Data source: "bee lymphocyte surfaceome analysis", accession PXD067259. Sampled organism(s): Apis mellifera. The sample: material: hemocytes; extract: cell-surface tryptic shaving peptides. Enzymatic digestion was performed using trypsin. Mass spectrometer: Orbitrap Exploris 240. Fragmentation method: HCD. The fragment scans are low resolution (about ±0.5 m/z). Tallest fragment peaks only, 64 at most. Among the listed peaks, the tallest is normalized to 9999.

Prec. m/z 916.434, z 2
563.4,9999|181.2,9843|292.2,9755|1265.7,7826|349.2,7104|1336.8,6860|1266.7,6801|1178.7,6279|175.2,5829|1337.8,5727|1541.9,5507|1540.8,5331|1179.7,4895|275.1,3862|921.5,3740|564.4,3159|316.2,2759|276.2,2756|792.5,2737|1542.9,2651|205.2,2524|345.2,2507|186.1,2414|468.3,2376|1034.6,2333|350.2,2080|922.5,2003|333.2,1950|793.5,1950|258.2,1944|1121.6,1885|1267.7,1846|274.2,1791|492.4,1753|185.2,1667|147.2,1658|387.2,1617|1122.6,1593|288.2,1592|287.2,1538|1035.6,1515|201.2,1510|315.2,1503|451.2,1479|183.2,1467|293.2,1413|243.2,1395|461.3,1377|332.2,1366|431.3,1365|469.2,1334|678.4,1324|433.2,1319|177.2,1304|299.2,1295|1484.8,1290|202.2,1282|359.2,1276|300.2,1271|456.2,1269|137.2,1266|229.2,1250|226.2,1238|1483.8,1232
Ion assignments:
m/z 563.4: y5
m/z 292.2: b2
m/z 1265.7: y12
m/z 349.2: b3
m/z 1336.8: y13
m/z 1266.7: y12 isotope
m/z 1178.7: y11
m/z 175.2: y1
m/z 1337.8: y13 isotope
m/z 1541.9: y15 isotope
m/z 1540.8: y15
m/z 1179.7: y11 isotope
m/z 275.1: b2-NH3
m/z 921.5: y8
m/z 564.4: y5 isotope
m/z 792.5: y7
m/z 345.2: y3
m/z 468.3: a4
m/z 1034.6: y9
m/z 350.2: b3 isotope
m/z 922.5: y8 isotope
m/z 1121.6: y10
m/z 274.2: b2-H2O or y2
m/z 492.4: y4
m/z 1122.6: y10 isotope
m/z 1035.6: y9 isotope
m/z 461.3: y8 2+
m/z 332.2: b3-NH3
m/z 678.4: y6
m/z 1484.8: y14 isotope
m/z 1483.8: y14
Proposed sequence: YQGFASGSLENDAFAVR (0.99)
Modifications: none; Formula: C81H118N22O27; Explained intensity: 66%; Bond coverage: 14 of 16; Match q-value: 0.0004; Protein match: Aspartate aminotransferase (412675, A0A7M7R6C8); Taxon: Apis mellifera; Measured neutral mass: 1830.853 Da; Stretches of unproven order: Y1-Q2, A15-V16